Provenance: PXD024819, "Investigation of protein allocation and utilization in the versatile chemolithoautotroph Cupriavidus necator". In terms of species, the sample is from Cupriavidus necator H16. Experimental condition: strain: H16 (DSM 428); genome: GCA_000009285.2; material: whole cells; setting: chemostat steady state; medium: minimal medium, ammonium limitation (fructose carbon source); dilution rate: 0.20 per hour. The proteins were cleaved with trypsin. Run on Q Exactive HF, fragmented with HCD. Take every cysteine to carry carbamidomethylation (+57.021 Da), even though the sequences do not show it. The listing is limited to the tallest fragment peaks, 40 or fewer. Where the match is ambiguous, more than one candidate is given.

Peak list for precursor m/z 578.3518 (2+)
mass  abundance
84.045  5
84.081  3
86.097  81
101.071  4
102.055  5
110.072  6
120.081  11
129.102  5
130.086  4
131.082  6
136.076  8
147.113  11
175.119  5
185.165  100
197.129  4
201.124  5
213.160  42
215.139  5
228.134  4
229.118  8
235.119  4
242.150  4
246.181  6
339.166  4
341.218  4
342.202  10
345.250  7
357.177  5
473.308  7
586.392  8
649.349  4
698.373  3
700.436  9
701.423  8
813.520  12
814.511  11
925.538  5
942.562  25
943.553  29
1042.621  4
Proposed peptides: {"LVELN(deam)LQVVK": 0.95}
Modified residues: deamidation on N5; Calculated monoisotopic mass: 1154.6911 Da; Mass error: -1.8 ppm; Backbone bonds with an ion: 9 of 9
Fragment annotation:
185.165: a2
86.097: immonium L/I
213.160: b2
943.553: y8
814.511: y7
147.113: y1
342.202: b3
586.392: y5
701.423: y6
229.118: internal VE
473.308: y4
345.250: y3
246.181: y2
102.055: immonium E
84.045: immonium E-18
925.538: y8-18
201.124: internal VE-28
129.102: y1-18
357.177: internal N(deam)LQ
242.150: internal LQ
130.086: y1-17
341.218: internal LQV
1042.621: y9
101.071: immonium Q
228.134: internal QV
84.081: immonium K-17